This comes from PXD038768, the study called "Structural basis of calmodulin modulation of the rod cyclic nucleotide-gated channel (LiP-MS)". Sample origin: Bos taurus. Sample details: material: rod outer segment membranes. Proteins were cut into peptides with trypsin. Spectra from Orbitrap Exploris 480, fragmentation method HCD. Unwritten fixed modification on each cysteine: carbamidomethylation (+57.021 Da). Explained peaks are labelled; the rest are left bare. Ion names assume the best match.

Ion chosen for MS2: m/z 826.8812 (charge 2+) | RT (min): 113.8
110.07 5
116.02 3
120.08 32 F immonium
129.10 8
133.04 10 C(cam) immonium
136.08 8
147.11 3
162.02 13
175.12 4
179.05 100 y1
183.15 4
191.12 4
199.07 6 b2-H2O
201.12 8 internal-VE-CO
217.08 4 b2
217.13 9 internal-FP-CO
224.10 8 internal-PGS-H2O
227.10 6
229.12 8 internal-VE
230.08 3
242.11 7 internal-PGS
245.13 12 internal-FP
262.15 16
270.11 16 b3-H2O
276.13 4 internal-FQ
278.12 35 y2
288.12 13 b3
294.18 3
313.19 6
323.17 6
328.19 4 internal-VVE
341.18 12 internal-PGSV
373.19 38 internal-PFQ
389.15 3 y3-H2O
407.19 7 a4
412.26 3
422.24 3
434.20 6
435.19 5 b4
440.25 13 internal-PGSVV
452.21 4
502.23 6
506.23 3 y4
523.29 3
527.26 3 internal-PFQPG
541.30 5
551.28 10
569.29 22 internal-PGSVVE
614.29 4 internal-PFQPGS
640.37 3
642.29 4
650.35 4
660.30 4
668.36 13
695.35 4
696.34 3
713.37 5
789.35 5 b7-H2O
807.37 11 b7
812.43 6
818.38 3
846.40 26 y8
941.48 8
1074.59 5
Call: ESAFPFQPGSVVEVC (fairly confident, 90%); alternatively ESAFPQFPGSVVEVC (doubtful, 5%)
These differ by one swap of neighbours.
PTMs: only the fixed ones
Calculated mass: 1651.7552 Da
Precursor mass error: -4.5 ppm
Explained intensity: 69%
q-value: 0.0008
Cleavage: one end was not made by the enzyme
Residues the ladder does not order: E1-S2, P5-Q7, P8-V11, V12-E13